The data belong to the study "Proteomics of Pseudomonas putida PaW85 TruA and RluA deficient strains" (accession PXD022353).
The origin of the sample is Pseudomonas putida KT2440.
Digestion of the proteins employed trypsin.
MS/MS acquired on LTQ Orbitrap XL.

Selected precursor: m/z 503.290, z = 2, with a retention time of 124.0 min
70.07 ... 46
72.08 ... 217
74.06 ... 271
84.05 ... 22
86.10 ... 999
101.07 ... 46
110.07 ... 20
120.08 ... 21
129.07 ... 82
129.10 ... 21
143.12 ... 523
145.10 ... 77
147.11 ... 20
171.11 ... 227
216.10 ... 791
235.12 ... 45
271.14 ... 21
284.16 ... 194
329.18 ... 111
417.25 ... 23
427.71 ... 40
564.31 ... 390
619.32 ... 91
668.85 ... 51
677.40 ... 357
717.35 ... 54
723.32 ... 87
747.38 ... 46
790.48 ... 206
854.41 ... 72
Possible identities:
#1 TNILFNGVK (99%)
Modified residues: none
Matched intensity: 67%
Backbone bonds with an ion: 5 of 8
Source protein: Outer-membrane lipoprotein carrier protein (lolA, Q88FS9)
Measured neutral mass: 1004.565 Da
Residues whose order the peaks leave open: T1-N2, N6-V8
Peak identities:
- 147.11: y1 +K
- 417.25: y4 +NGV
- 564.31: y5 +F
- 677.40: y6 +L
- 790.48: y7 +I
- 216.10: b2 +TN
- 329.18: b3 +I
- 129.10: y1-H2O
- 74.06: a1
- 271.14: internal NGV
- 72.08: imm. V
- 86.10: imm. L/I
- 120.08: imm. F